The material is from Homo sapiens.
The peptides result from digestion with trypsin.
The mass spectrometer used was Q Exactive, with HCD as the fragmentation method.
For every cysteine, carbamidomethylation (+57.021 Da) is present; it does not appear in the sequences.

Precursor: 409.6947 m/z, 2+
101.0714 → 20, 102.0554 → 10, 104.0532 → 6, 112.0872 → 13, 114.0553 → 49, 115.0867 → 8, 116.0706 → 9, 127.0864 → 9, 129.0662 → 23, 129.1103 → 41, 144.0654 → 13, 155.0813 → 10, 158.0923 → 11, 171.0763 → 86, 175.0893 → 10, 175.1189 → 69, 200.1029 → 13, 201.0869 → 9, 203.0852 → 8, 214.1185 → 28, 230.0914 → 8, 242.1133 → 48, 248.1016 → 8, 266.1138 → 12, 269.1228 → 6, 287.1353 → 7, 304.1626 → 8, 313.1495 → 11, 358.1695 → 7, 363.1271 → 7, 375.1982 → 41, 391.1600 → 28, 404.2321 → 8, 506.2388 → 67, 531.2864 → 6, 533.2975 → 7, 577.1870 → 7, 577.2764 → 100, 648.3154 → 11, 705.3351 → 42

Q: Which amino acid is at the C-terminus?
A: The residue is arginine (R).

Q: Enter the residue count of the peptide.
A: Residues: 8.

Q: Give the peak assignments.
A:
101.0714  internal GA-CO
102.0554  imm(E)
104.0532  imm(M)
112.0872  imm(R-NH3)
114.0553  b(1)
129.0662  internal GA
158.0923  y(1)-NH3
171.0763  b(2)
175.0893  internal AM-CO
175.1189  y(1)
200.1029  internal GAA
201.0869  internal AE
203.0852  internal AM
214.1185  a(3)
242.1133  b(3)
287.1353  y(2)-NH3
304.1626  y(2)
313.1495  b(4)
358.1695  y(3)-NH3
375.1982  y(3)
506.2388  y(4)
577.2764  y(5)
648.3154  y(6)
705.3351  y(7)

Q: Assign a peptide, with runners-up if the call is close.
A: {"[Acetyl]-AGAAMAER": "99%"}